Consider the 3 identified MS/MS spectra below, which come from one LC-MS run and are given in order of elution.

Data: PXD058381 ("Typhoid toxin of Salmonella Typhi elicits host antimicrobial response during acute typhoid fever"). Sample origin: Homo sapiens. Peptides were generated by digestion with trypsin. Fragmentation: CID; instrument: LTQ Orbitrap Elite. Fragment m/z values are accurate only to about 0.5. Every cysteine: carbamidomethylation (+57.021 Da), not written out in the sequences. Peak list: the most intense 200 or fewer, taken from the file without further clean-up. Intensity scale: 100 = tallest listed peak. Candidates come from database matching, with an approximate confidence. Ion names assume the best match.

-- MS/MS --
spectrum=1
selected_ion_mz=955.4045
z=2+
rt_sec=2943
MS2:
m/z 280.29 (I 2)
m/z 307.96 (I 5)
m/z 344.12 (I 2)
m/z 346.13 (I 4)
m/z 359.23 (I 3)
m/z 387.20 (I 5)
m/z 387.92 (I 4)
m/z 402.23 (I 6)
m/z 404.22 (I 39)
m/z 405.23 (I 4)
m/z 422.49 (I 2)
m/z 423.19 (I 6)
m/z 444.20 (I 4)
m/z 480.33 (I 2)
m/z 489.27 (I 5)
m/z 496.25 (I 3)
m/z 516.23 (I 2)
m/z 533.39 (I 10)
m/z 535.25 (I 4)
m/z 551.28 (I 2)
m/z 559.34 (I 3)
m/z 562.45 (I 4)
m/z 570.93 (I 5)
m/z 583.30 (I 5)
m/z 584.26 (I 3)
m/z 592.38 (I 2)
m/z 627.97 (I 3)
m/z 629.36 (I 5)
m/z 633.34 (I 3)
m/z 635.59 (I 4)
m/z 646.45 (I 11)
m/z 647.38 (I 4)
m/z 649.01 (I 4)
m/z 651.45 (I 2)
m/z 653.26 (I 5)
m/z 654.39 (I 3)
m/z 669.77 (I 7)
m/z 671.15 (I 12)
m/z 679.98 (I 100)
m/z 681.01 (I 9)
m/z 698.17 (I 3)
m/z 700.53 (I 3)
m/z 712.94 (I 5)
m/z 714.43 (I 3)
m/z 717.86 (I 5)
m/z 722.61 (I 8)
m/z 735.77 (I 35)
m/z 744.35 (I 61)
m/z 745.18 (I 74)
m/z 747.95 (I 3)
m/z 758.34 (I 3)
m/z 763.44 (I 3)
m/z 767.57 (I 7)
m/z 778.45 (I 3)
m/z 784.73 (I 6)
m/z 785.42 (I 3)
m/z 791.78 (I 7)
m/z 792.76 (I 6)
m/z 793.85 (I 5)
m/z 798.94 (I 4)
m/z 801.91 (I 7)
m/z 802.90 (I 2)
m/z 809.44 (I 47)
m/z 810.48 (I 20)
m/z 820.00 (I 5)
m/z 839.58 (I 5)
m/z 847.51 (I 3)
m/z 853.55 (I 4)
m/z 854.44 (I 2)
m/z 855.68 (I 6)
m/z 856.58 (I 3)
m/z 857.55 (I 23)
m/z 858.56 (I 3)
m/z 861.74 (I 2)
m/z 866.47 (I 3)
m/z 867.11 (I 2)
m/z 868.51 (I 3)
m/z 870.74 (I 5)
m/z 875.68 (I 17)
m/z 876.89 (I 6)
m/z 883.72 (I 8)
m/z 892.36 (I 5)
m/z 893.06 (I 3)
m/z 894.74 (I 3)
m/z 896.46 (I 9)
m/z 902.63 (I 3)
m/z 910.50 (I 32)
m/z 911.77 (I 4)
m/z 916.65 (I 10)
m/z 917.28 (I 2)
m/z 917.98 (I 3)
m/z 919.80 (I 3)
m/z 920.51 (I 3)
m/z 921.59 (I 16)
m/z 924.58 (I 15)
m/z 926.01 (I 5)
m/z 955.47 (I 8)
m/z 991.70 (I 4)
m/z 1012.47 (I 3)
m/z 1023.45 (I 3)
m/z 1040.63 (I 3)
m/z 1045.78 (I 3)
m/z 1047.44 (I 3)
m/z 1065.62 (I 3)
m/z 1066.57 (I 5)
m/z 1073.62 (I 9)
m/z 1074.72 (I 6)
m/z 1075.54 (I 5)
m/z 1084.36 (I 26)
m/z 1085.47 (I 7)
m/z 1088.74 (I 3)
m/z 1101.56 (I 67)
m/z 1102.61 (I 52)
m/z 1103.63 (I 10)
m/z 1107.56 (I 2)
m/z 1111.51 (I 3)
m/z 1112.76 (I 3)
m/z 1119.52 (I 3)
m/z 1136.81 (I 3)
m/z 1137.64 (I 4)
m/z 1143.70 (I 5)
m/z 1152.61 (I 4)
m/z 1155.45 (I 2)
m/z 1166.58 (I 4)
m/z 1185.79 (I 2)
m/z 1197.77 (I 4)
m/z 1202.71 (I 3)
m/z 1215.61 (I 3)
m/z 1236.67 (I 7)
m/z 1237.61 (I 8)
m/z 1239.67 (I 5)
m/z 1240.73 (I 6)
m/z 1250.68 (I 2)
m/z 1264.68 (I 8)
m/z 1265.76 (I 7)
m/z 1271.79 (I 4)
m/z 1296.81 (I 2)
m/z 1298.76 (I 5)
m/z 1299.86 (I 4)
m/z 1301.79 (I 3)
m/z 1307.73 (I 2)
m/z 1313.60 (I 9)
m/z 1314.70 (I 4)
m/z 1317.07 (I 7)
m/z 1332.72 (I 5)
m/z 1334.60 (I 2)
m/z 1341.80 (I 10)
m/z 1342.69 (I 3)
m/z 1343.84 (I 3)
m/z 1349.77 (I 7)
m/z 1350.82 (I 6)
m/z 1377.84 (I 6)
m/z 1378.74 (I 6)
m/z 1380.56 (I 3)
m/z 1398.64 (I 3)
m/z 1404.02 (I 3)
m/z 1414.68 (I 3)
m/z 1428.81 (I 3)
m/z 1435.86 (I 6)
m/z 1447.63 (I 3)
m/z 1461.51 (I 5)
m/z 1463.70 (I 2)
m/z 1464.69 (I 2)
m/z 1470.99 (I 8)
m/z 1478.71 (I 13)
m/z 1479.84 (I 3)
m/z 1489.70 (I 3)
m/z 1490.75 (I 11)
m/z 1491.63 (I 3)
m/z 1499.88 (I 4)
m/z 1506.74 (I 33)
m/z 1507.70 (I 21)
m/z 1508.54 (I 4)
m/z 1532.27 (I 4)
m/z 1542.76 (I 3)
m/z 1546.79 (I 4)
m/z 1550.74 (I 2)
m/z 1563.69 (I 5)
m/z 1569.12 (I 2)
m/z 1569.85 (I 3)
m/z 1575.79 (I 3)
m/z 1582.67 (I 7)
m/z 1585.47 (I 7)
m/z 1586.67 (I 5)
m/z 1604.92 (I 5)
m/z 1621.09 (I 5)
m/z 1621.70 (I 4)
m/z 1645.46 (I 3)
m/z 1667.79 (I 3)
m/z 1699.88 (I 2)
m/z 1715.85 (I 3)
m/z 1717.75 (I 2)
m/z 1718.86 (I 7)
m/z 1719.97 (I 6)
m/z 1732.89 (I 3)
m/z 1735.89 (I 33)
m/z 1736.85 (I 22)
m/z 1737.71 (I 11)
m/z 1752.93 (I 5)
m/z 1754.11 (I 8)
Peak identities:
404.22 → y4
533.39 → y5 +E
646.45 → y6 +L
1101.56 → y9 +YEY
679.98 → y11^2 +TR
744.35 → y12^2 +E
875.68 → y14^2 +FD
423.19 → b3 +CFD
653.26 → b5 +ET
1264.68 → b9
1506.74 → b11 +LE
1563.69 → b12 +G
1735.89 → b14 +GD
920.51 → y8-H2O
921.59 → y8-NH3
1239.67 → y10-H2O
1341.80 → y11-NH3
671.15 → y11-H2O^2
1732.89 → y14-NH3
1489.70 → b11-NH3
1717.75 → b14-H2O
280.29 → a2
1073.62 → a8
1478.71 → a11
809.44 → y7 or b6
647.38 → y6 iso1
1102.61 → y9 iso1
1265.76 → b9 iso1
1342.69 → y11-NH3 iso1
1507.70 → b11 iso1
1736.85 → b14 iso1
Likeliest peptide: CFDETRYEYLEGGDR (high)
Monoisotopic mass: 1908.7948 Da | Bond coverage: 10 of 14 | Observed mass: 1908.794 Da

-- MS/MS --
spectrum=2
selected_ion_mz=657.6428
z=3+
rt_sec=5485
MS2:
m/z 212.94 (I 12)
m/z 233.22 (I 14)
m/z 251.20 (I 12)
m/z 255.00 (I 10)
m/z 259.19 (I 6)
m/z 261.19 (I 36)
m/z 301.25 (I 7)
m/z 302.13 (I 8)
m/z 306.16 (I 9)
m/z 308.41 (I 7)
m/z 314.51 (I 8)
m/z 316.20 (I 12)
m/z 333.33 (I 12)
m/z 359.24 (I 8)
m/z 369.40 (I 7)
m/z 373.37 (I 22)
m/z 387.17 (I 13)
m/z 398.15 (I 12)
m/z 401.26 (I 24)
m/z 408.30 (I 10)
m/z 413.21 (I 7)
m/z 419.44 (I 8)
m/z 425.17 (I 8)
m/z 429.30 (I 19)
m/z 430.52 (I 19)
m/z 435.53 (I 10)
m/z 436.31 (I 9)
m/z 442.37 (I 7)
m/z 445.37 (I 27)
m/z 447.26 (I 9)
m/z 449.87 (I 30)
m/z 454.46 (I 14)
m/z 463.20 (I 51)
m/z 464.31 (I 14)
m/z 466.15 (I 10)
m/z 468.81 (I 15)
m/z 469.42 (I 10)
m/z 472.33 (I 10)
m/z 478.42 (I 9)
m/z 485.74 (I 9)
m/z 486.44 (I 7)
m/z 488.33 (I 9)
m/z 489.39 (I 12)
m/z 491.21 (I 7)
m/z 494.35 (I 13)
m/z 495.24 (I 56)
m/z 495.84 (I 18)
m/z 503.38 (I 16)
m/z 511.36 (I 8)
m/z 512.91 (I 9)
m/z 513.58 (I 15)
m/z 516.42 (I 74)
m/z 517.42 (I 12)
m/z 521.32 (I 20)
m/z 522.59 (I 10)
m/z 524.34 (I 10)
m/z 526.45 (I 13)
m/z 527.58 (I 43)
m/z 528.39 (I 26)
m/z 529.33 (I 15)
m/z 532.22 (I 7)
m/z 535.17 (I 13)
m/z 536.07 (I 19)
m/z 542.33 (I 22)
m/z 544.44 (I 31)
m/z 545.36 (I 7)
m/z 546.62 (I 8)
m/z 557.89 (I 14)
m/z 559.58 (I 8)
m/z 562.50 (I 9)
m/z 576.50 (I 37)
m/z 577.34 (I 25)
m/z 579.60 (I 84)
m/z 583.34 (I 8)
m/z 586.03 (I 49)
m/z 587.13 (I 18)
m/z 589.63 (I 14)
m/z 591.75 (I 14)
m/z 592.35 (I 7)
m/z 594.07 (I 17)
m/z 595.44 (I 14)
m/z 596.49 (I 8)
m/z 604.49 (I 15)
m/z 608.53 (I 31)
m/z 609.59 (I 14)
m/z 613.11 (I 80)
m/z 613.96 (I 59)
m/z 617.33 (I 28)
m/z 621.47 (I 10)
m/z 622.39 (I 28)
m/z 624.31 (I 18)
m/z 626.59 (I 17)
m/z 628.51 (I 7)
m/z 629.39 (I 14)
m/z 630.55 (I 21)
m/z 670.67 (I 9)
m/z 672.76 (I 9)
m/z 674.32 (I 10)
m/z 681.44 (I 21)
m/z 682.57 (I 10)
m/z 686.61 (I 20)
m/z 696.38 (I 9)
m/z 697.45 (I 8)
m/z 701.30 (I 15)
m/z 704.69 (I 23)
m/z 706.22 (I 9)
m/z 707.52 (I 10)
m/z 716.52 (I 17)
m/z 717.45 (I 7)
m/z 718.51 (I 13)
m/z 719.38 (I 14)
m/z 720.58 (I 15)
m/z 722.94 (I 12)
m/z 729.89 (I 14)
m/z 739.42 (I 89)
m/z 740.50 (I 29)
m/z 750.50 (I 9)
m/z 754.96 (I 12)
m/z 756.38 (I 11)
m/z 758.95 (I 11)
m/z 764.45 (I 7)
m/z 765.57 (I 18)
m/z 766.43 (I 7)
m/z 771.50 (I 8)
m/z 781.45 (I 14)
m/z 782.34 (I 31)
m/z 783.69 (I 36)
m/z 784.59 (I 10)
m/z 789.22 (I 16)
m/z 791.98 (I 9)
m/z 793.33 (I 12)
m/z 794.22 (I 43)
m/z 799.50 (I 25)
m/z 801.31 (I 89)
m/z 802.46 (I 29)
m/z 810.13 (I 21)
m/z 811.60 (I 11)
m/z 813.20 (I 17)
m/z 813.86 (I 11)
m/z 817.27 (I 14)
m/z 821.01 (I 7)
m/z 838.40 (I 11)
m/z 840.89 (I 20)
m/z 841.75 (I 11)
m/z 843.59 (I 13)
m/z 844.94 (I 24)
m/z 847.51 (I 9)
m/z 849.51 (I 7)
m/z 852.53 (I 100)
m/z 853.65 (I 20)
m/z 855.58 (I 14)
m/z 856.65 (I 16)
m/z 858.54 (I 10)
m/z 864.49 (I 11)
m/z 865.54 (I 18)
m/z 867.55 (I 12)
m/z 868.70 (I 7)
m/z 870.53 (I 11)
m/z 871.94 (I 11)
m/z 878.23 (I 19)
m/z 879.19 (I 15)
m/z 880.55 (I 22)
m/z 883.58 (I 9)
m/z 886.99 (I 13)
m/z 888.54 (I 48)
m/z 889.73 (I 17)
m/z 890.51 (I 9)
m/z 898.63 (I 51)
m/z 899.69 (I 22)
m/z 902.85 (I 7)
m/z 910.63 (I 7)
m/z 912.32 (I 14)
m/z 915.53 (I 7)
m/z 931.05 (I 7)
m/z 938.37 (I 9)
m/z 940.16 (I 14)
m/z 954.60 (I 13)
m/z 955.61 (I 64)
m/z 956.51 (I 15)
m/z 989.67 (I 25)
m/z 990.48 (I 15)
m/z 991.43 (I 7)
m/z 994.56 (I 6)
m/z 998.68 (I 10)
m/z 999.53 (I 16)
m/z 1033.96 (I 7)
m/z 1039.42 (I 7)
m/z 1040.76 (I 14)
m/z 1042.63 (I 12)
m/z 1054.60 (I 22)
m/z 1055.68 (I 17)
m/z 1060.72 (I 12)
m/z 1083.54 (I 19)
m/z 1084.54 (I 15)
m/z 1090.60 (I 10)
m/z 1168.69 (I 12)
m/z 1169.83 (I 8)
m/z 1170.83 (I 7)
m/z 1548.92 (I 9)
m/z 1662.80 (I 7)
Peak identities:
373.37 → y3 +PTR
488.33 → y4 +D
617.33 → y5 +E
801.31 → y7 +PS
888.54 → y8 +S
544.44 → y10^2 +AE
595.44 → y11^2 +T
719.38 → y13^2 +TF
849.51 → y15^2 +LF
387.17 → b3 +CLL
782.34 → b6 +FTF
1083.54 → b9 +TAE
542.33 → b9^2
586.03 → b10^2 +S
898.63 → b16^2
259.19 → y2-NH3
764.45 → b6-H2O
359.24 → a3
802.46 → y7 iso1
889.73 → y8 iso1
1084.54 → b9 iso1
Likeliest peptide: CLLFTFTAESPSEDPTR (high)
Monoisotopic mass: 1969.9091 Da | Bond coverage: 11 of 16 | Observed mass: 1969.907 Da

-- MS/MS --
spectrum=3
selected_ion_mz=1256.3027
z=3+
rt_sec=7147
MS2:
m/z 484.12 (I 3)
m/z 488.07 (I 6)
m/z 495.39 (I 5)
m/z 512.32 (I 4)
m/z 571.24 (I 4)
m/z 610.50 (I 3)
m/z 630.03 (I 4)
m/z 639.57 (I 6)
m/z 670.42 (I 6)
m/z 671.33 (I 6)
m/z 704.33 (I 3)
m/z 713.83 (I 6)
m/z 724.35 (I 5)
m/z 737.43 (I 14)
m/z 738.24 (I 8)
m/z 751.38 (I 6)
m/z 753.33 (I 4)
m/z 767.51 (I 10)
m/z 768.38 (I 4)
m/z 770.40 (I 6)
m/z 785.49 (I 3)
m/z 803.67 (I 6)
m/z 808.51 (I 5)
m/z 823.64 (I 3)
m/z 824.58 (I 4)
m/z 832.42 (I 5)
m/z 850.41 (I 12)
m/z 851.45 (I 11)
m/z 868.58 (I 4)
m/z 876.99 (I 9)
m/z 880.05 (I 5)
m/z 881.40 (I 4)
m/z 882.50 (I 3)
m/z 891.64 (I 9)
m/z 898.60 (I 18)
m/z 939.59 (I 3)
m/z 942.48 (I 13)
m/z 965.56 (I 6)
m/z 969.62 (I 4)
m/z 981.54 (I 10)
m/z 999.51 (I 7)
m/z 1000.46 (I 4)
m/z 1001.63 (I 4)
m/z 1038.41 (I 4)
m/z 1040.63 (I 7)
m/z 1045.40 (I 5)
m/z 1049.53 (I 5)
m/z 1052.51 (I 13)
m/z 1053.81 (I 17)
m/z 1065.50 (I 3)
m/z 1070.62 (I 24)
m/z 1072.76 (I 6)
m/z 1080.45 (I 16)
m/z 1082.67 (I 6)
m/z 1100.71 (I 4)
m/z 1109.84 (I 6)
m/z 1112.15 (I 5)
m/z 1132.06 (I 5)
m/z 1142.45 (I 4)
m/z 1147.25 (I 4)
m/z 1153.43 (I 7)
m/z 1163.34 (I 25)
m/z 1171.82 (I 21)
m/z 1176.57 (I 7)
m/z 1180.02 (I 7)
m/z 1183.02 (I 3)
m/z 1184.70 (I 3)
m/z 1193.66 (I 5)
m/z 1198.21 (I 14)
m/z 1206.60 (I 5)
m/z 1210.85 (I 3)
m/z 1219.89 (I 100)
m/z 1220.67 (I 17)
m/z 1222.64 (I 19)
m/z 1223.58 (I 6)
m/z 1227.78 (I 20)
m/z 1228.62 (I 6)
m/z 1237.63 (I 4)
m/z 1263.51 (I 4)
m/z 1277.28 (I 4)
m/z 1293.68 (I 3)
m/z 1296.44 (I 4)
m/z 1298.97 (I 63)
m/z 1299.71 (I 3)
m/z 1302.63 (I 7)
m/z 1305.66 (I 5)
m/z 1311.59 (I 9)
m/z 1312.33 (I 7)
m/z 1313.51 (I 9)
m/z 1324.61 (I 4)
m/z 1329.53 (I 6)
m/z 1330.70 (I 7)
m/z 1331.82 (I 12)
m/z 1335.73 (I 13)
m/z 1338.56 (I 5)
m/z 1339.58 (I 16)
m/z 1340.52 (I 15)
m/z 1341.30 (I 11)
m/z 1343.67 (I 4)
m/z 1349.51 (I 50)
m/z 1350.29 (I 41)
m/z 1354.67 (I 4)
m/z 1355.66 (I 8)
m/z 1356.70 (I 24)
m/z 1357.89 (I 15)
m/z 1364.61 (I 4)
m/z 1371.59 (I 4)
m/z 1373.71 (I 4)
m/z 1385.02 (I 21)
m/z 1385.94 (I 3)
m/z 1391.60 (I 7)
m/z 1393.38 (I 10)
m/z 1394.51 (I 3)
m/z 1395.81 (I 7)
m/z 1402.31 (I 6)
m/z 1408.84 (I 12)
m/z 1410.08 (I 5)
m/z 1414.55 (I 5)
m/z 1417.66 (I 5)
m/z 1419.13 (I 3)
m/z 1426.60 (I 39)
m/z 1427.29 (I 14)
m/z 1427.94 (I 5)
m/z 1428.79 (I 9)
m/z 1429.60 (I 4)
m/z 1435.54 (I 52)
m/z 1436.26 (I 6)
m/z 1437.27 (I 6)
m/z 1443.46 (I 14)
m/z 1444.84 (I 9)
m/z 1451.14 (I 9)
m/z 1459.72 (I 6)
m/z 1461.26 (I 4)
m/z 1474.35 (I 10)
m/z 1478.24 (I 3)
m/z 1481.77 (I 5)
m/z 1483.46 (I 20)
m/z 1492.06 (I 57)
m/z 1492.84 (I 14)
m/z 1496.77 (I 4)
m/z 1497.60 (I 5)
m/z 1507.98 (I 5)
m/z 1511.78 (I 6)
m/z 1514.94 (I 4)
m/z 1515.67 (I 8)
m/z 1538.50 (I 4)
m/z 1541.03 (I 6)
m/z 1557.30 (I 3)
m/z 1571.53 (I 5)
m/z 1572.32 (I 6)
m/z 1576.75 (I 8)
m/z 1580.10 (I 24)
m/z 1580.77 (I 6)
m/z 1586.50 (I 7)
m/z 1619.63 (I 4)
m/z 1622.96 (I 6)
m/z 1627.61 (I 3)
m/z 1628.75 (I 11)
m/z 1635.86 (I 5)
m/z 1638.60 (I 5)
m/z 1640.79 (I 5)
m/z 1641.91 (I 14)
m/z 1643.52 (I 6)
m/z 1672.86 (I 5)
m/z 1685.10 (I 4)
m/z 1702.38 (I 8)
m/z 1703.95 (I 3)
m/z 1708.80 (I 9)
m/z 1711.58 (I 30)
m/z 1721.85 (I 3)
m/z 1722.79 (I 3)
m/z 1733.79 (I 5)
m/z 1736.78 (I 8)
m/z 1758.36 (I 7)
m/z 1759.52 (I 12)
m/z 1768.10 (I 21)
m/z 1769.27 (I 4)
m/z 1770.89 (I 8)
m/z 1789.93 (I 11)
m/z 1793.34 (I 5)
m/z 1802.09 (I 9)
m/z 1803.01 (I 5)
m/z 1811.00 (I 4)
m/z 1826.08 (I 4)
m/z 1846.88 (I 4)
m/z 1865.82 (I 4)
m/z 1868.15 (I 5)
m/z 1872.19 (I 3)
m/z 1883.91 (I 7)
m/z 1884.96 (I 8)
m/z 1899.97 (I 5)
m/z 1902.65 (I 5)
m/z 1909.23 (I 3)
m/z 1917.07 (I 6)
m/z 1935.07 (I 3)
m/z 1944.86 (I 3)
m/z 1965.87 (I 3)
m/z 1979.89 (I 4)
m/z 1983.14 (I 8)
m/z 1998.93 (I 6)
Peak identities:
737.43 → y6
850.41 → y7 +L
965.56 → y8 +D
1080.45 → y9 +D
1227.78 → y10 +M(ox)
1355.66 → y11 +Q
1426.60 → y12 +A
1219.89 → y21^2
1298.97 → y23^2 +SA
1349.51 → y24^2 +T
1385.02 → y25^2 +A
1435.54 → y26^2 +T
1492.06 → y27^2 +I
785.49 → b7
898.60 → b8 +I
1070.62 → b10 +TA
1672.86 → b16
1515.67 → b28^2
1580.10 → b29^2 +Q
767.51 → b7-H2O
981.54 → b9-H2O
1052.51 → b10-H2O
1311.59 → b13-H2O
1802.09 → b33-H2O^2
738.24 → y6 iso1
768.38 → b7-H2O iso1
1228.62 → y10 iso1
Likeliest peptide: LDQIESVITATSANTQLVLETLAQM(ox)DDLQDFLSK (high)
Monoisotopic mass: 3765.8870 Da | Bond coverage: 15 of 33 | Observed mass: 3765.886 Da